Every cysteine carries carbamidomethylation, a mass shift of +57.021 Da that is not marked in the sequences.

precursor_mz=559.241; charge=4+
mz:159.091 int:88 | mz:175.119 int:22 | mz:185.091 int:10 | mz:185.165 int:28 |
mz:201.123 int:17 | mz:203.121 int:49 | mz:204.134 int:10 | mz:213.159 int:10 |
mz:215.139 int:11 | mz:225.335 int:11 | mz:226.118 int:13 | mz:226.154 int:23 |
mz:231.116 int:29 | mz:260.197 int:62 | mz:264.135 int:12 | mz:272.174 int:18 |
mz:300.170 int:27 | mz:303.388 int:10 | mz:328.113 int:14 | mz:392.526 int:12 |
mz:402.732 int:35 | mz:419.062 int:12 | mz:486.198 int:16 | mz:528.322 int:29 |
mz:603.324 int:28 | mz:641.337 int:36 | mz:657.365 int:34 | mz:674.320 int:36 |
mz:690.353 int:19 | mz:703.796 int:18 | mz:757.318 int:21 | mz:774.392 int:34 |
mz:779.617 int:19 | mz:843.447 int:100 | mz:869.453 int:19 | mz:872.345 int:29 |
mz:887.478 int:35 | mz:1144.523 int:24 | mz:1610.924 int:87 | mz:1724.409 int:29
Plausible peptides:
#1 KPDDWDDAM(ox)DGEWERPQK [good]
Elemental formula: C95H136N26O35S | Calculated mass: 2232.9382 Da | Intensity explained: 32% | Backbone bonds with an ion: 7 of 17 | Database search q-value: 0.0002 | Neutral mass: 2232.935 Da
Peak assignments:
159.091,Imm-W
226.154,b2+
328.113,internal PDD
528.322,y4+
657.365,y5+
757.318,b6+
843.447,y6+
872.345,b7+
1144.523,y9+

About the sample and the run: Sample origin: Schistosoma mansoni. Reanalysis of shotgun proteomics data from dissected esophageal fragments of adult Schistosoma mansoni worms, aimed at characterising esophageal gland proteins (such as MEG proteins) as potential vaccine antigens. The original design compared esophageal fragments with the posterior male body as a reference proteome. The sample: material: esophageal fragment of adult worm; time: adult, 45 days after mouse infection. The peptides come from proteins digested with trypsin. Spectrometer: Q Exactive HF.